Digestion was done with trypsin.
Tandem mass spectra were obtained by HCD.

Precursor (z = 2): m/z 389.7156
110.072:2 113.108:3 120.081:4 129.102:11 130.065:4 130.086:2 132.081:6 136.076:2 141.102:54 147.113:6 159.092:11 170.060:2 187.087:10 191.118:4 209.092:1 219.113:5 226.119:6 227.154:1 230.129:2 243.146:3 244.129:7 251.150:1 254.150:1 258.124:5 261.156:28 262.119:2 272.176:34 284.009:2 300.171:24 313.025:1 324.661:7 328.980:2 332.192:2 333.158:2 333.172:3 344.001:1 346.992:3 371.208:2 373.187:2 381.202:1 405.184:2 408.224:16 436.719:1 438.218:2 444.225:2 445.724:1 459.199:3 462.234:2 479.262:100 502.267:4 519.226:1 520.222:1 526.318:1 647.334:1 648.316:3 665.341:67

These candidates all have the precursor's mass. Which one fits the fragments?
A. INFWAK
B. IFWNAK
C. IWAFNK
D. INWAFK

C, IWAFNK.

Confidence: 0.99
Peaks accounted for:
120.081 immonium F
129.102 y1-H2O
130.086 y1-NH3
147.113 y1
159.092 immonium W
191.118 AF-CO internal
219.113 AF internal
230.129 WA-CO internal
243.146 y2-H2O
244.129 y2-NH3
258.124 WA internal
261.156 y2
262.119 FN internal
272.176 a2
300.171 b2
324.661 y5-NH3^2+
333.158 AFN internal
333.172 y5^2+
371.208 b3
381.202 precursor-NH3^2+
408.224 y3
462.234 y4-NH3
479.262 y4
648.316 y5-NH3
665.341 y5